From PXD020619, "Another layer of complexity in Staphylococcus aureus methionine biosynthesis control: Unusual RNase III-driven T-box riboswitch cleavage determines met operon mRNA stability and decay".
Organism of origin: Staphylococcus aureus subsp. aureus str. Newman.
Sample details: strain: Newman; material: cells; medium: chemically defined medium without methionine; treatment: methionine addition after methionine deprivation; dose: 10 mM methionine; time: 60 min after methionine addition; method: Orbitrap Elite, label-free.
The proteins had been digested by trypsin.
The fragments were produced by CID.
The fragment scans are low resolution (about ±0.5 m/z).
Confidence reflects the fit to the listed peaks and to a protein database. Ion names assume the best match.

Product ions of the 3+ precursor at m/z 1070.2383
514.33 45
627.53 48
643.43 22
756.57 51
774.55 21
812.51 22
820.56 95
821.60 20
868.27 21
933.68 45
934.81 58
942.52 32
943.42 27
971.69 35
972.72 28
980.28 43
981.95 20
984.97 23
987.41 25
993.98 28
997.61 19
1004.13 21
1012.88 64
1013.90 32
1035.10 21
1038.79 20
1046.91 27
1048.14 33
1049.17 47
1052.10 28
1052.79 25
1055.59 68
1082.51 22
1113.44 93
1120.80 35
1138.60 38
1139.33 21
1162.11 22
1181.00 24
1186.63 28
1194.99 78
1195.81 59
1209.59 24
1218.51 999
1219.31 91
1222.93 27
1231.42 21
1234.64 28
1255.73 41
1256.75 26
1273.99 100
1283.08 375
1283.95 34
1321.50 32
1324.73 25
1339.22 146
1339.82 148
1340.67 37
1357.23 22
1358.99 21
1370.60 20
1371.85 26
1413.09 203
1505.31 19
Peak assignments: b6-H2O = 627.53, b7-H2O = 756.57, b7 = 774.55, y7 = 971.69, y16²⁺ = 1012.88, y18²⁺ = 1113.44, y20²⁺ = 1218.51, y9 = 1255.73, y9 13C = 1256.75, y21-H2O²⁺ = 1273.99, y21²⁺ = 1283.08, y22²⁺ = 1339.22, y23²⁺ = 1413.09
Leading candidate: TVALFIEPISNPQMIAIDVK(cam)PYYQLC(cam)K (30%); or another sequence or form (70%)
Observed mass: 3207.693 Da